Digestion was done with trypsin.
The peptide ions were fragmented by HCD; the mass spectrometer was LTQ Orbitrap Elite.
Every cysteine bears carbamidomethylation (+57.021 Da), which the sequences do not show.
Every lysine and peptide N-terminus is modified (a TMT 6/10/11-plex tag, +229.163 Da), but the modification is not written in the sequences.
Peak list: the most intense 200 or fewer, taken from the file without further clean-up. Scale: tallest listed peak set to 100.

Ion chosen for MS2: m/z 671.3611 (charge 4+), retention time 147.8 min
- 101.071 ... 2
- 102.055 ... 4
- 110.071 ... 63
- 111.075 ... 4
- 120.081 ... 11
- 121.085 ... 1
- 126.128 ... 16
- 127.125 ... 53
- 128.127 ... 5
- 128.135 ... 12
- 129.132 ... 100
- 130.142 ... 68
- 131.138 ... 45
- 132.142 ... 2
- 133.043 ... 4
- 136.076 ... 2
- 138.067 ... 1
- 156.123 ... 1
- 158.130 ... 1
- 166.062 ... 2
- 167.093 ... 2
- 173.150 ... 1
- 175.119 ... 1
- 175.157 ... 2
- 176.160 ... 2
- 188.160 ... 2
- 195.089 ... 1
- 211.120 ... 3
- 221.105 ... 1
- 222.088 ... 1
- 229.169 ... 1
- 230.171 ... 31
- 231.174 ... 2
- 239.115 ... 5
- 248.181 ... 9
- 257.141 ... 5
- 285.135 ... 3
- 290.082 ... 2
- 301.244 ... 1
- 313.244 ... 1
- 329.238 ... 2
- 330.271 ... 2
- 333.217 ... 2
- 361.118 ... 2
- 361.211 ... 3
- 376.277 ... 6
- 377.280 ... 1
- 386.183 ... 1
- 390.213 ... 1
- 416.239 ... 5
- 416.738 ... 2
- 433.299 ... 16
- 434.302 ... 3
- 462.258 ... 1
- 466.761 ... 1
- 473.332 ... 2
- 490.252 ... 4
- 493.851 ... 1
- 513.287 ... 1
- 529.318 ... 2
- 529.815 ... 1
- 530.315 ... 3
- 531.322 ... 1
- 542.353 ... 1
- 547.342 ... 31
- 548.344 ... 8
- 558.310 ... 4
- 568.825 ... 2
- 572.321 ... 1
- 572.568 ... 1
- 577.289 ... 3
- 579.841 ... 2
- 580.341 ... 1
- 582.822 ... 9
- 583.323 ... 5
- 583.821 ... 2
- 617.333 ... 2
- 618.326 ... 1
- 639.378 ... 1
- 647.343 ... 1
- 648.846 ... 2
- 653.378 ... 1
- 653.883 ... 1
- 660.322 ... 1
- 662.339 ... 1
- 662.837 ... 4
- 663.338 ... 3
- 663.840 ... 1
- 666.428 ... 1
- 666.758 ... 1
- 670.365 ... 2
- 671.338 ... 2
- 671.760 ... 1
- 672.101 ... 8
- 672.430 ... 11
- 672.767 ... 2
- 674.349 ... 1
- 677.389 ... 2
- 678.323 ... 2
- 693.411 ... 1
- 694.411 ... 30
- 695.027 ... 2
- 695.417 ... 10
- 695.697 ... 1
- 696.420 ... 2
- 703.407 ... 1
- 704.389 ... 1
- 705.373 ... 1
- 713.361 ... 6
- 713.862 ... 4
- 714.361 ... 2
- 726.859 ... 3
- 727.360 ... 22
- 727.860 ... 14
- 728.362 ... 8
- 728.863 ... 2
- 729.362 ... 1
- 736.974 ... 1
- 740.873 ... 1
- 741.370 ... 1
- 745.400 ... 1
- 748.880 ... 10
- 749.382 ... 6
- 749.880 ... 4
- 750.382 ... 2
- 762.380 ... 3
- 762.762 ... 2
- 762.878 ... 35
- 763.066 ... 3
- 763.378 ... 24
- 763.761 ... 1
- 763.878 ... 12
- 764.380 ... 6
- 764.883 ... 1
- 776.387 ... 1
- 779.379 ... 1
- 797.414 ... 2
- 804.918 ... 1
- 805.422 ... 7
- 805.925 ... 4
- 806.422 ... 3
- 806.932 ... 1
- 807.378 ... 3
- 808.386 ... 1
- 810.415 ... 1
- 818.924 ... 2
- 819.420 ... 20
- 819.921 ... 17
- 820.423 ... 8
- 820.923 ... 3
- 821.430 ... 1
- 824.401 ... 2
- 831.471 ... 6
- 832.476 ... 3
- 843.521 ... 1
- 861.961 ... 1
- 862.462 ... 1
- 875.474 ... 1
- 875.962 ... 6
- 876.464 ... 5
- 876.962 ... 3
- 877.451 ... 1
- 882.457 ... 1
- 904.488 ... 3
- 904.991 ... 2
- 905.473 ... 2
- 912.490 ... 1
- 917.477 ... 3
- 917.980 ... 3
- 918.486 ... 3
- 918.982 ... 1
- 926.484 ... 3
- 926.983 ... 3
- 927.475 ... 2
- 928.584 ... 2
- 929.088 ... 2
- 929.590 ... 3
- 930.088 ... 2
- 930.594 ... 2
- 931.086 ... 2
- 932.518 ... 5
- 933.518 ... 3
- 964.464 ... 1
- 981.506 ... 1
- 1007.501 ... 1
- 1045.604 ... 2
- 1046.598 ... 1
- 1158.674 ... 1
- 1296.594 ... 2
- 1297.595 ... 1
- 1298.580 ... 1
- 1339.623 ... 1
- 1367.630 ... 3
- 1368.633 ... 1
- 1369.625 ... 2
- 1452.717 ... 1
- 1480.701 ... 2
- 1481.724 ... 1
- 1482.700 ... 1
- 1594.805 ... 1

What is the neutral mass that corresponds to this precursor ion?
The neutral mass is 2681.415 Da, from (m/z − 1.00728) × 4.

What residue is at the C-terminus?
Lysine (K)

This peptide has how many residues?
Residues: 17.

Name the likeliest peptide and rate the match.
MESTEKCEAIITHFNGK
Chance of being right: 0.99

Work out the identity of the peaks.
376.28 = y1 | 433.30 = y2 | 547.34 = y3 | 694.41 = y4 | 831.47 = y5 | 416.24 = y5++ | 932.52 = y6 | 466.76 = y6++ | 1045.60 = y7 | 361.21 = b1 | 490.25 = b2 | 577.29 = b3 | 807.38 = b5 | 582.82 = b6++ | 662.84 = b7++ | 727.36 = b8++ | 762.88 = b9++ | 819.42 = b10++ | 875.96 = b11++ | 926.48 = b12++ | 530.32 = y3-NH3 | 677.39 = y4-NH3 | 660.32 = b4-H2O | 810.42 = b10-H2O++ | 917.48 = b12-H2O++ | 333.22 = a1 | 462.26 = a2 | 779.38 = a5 | 211.12 = internal-TH-CO | 221.11 = internal-TH-H2O | 239.12 = internal-TH | 257.14 = internal-HF-CO | 285.14 = internal-HF | 290.08 = internal-CE | 361.12 = internal-CEA | 386.18 = internal-THF | 647.34 = internal-EKC | 776.39 = internal-EKCE | 102.06 = imm. E | 110.07 = imm. H | 120.08 = imm. F | 133.04 = imm. C(cam) | 230.17 = whole tag | 126.13 = tag reporter | 127.13 = tag reporter | 128.13 = tag reporter | 128.14 = tag reporter | 129.13 = tag reporter | 130.14 = tag reporter | 131.14 = tag reporter | 111.08 = imm. H isotope | 121.09 = imm. F isotope | 132.14 = tag reporter isotope | 231.17 = whole tag isotope | 377.28 = y1 isotope | 416.74 = y5++ isotope | 434.30 = y2 isotope | 531.32 = y3-NH3 isotope | 548.34 = y3 isotope | 583.32 = b6++ isotope | 583.82 = b6++ 2nd isotope | 663.34 = b7++ isotope | 663.84 = b7++ 2nd isotope | 695.42 = y4 isotope | 696.42 = y4 2nd isotope | 727.86 = b8++ isotope | 728.36 = b8++ 2nd isotope | 728.86 = b8++ 3rd isotope | 763.38 = b9++ isotope | 763.88 = b9++ 2nd isotope | 764.38 = b9++ 3rd isotope | 808.39 = b5 isotope | 819.92 = b10++ isotope | 820.42 = b10++ 2nd isotope | 820.92 = b10++ 3rd isotope | 832.48 = y5 isotope | 876.46 = b11++ isotope | 876.96 = b11++ 2nd isotope | 917.98 = b12-H2O++ isotope | 918.49 = b12-H2O++ 2nd isotope | 918.98 = b12-H2O++ 3rd isotope | 926.98 = b12++ isotope | 933.52 = y6 isotope | 1046.60 = y7 isotope

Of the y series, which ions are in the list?
y1, y2, y3, y4, y5, y6 and y7.

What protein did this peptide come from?
RNA-binding motif, single-stranded-interacting protein 2 (Rbms2, Q8VC70), residues 184 to 200.